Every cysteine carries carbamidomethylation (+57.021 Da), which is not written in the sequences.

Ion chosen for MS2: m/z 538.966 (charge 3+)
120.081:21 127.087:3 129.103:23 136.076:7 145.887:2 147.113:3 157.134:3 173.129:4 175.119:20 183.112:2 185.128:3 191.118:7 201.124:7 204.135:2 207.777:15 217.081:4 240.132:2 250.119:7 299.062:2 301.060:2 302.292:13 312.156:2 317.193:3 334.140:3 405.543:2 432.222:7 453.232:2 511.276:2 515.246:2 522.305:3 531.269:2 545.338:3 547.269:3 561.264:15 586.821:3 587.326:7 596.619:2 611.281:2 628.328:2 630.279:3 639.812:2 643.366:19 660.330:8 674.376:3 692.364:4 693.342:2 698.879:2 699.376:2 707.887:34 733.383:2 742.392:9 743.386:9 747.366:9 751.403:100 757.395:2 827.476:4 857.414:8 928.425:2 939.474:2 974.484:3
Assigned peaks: 175.12 y1 +R | 545.34 y4 +ELK | 522.31 y8++ | 586.82 y9++ +E | 643.37 y10++ +L | 707.89 y11++ +E | 751.40 y12++ +S | 201.12 b2 +IS | 698.88 y11-H2O++ | 699.38 y11-NH3++ | 742.39 y12-H2O++ | 183.11 b2-H2O | 312.16 b3-H2O | 173.13 a2 | 217.08 SE internal
Peptide: ISELERNVEELKR, probability 99%
Modifications: none
Explained intensity: 48%
Protein match: Laminin subunit beta-1 (LAMB1, P07942)
Protein's organism: Homo sapiens
Measured neutral mass: 1613.876 Da
Order taken from the database: R6-E9, E10-K12

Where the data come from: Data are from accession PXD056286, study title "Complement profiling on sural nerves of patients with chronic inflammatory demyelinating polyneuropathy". Source organism: Homo sapiens. Conditions of this sample: material: sural nerve. Peptides were produced with trypsin as the protease. Measured on Q Exactive HF (HCD).